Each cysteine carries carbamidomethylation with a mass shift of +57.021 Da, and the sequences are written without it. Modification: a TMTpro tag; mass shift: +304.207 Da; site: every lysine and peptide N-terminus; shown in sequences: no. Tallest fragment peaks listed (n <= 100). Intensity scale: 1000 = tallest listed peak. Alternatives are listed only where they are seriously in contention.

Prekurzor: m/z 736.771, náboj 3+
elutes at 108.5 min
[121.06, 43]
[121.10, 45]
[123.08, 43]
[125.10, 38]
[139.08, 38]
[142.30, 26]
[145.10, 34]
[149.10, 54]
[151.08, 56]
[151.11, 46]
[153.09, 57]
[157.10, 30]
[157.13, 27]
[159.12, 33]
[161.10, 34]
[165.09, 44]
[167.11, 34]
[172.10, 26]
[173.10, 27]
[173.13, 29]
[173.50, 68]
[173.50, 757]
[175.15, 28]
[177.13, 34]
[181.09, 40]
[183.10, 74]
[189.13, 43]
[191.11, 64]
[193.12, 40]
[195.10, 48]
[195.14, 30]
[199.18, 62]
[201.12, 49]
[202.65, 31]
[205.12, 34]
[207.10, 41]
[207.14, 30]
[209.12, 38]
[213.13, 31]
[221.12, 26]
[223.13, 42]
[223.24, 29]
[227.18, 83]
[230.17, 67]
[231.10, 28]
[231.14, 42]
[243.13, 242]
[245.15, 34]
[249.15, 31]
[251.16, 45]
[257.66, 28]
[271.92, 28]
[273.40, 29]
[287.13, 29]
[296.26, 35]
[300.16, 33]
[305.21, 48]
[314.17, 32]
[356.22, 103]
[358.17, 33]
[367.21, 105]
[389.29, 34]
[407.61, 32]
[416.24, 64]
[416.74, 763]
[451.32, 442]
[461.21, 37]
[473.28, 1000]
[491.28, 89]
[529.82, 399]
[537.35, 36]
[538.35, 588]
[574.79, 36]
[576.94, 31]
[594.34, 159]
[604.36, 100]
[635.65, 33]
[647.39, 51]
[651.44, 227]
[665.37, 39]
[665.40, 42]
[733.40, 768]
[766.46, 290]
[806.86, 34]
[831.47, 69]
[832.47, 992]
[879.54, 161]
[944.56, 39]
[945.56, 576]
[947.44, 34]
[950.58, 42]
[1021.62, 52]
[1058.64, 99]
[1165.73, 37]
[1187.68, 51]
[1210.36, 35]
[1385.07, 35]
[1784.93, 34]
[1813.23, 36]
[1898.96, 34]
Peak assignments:
  199.18 int. LL-CO
  201.12 int. LS
  227.18 int. LL
  243.13 int. EL
  300.16 int. AID
  305.21 intact tag
  314.17 int. LEA
  356.22 int. LLE
  451.32 y1
  491.28 b2
  538.35 y2
  604.36 b3
  651.44 y3
  733.40 b4
  766.46 y4
  832.47 b5
  879.54 y5
  945.56 b6
  950.58 y6
  1021.62 y7
  1058.64 b7
  1187.68 b8
Match: GELEVLLEAAIDLSK, probability 99%
Mods: only the fixed ones; Theoretical neutral mass: 2207.2910 Da; Share of listed intensity explained: 46%; Bond coverage: 13 of 14; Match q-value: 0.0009; Protein match: ubiquitinyl hydrolase 1 (Usp9x, A0A0G2K2C7); Location: 92-106; Order taken from the database: G1-E2

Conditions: The sample comes from Rattus norvegicus. The sample: material: whole brain. Digestion: trypsin. Note that the data were acquired on Orbitrap Fusion with HCD fragmentation.